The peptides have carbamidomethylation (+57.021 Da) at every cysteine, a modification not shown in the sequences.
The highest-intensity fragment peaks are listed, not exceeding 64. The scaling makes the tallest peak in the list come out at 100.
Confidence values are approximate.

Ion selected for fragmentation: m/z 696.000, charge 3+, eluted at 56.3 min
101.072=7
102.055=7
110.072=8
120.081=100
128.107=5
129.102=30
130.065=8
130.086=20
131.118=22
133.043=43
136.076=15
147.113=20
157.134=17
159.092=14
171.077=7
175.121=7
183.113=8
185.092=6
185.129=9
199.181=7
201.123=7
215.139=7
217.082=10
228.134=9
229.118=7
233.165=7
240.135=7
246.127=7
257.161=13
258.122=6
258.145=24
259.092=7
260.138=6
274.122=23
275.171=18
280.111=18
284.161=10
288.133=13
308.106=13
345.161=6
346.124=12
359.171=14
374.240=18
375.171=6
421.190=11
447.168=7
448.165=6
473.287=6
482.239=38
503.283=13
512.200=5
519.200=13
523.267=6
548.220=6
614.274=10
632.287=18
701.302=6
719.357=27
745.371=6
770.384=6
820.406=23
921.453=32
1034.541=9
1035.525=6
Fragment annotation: y1 +K = 147.113 | y2 +Q = 275.171 | y3 +V = 374.240 | y4 +E = 503.283 | y6 +SE = 719.357 | y7 +T = 820.406 | y8 +T = 921.453 | y9 +L = 1034.541 | b2 +LC = 274.122 | b3 +T = 375.171 | b5 +WA = 632.287 | b6 +I = 745.371 | y1-H2O = 129.102 | y1-NH3 = 130.086 | y2-H2O = 257.161 | y2-NH3 = 258.145 | b5-H2O = 614.274 | a2 = 246.127 | internal AI-CO = 157.134 | internal AI = 185.129 | internal EV-CO = 201.123 | internal LT = 215.139 | internal SE = 217.082 | internal VQ = 228.134 | internal EV = 229.118 | internal WA = 258.122 | internal EE = 259.092 | internal TW-CO = 260.138 | internal CF-CO = 280.111 | internal TW = 288.133 | internal CF = 308.106 | internal AIC = 345.161 | internal SEE = 346.124 | internal TWA = 359.171 | internal ICF = 421.190 | internal CTW = 448.165 | internal CTWA = 519.200 | immonium Q = 101.072 | immonium E = 102.055 | immonium F = 120.081 | immonium C(cam) = 133.043 | immonium W = 159.092
Best match: LCTWAICFLTTSEEVQK
ID confidence: 90%
Modified residues: only the fixed ones
Explained intensity: 77%
Bond coverage: 12 of 16
Source protein: Cytochrome P450 20A1 (CYP20A1, Q6UW02)
Protein positions: 284-300
Species: Homo sapiens
Measured neutral mass: 2084.978 Da
Order not fixed by the main ion series: L1-C2, W4-A5, C7-F8, S12-E13

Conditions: The sample under study is from Homo sapiens. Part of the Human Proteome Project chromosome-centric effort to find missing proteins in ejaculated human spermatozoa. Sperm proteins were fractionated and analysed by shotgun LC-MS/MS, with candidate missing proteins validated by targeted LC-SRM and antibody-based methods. Experimental condition: material: ejaculated spermatozoa. Protease for the digest: trypsin. Acquired with HCD fragmentation.